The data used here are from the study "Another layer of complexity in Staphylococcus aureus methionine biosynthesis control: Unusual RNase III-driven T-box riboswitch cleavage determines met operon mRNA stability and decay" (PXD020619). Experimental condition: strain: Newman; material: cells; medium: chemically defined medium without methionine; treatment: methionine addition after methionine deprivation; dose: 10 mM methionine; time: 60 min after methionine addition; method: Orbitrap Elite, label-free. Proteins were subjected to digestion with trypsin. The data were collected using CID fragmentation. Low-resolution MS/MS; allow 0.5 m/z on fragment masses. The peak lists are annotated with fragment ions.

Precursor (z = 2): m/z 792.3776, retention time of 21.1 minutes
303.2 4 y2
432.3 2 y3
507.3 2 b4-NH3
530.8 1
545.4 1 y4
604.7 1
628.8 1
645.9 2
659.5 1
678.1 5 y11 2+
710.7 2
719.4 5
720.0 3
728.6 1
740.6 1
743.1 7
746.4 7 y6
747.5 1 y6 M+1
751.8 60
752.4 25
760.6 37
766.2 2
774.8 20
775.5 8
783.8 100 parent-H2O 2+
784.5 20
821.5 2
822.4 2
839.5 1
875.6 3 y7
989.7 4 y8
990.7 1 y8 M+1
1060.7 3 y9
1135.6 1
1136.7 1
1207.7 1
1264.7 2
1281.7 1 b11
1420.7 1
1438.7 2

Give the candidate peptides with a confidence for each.
QTFM(+15.99)ANESNIERK
Confidence in the match: 0.99

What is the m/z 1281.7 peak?
What appears at m/z 1281.7 is b11, namely the first 11 residues (QTFMANESNIE), charge 1+.

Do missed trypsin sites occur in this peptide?
The chain stayed uncut after R12, which makes 1.

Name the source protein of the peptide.
Large ribosomal subunit protein uL13 (rplM, A6QJ60), residues 3 to 15.